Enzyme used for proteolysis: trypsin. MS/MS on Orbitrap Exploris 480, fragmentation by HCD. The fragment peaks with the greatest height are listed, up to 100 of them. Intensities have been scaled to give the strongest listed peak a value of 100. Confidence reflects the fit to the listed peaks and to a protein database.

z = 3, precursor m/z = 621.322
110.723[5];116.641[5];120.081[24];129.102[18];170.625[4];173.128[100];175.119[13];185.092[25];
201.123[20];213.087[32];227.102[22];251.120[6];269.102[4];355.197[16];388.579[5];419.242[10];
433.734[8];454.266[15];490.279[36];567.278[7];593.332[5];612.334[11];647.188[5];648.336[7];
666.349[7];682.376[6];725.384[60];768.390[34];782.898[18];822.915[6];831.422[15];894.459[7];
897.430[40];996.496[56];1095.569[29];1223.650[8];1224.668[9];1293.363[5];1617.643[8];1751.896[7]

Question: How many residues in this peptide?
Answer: 16 amino acid residues.

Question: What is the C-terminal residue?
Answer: Arginine, symbol R.

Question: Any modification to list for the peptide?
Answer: No, none.

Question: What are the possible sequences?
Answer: SLPDPEKVVEFMAMLR
Conf.: secure
Close rivals: none in contention

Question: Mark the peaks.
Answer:
| m/z | ion |
|---|---|
| 120.081 | immonium F |
| 173.128 | a2 |
| 175.119 | y1 |
| 185.092 | int PD-CO |
| 201.123 | b2 |
| 213.087 | int PD |
| 227.102 | int PE |
| 355.197 | int PEK |
| 419.242 | y3 |
| 433.734 | b8 2+ |
| 454.266 | int PEKV |
| 490.279 | y4 |
| 567.278 | int PDPEK |
| 612.334 | y10 2+ |
| 666.349 | int PDPEKV |
| 682.376 | int PEKVVE |
| 725.384 | y12 2+ |
| 768.390 | y6 |
| 782.898 | y13 2+ |
| 822.915 | y14-NH3 2+ |
| 831.422 | y14 2+ |
| 897.430 | y7 |
| 996.496 | y8 |
| 1095.569 | y9 |
| 1223.650 | y10 |

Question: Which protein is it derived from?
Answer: glutathione transferase (HID58_026835, A0ABQ8CQ13, Brassica napus), residues 198 to 213; the same sequence is also encoded elsewhere (other genes: 4).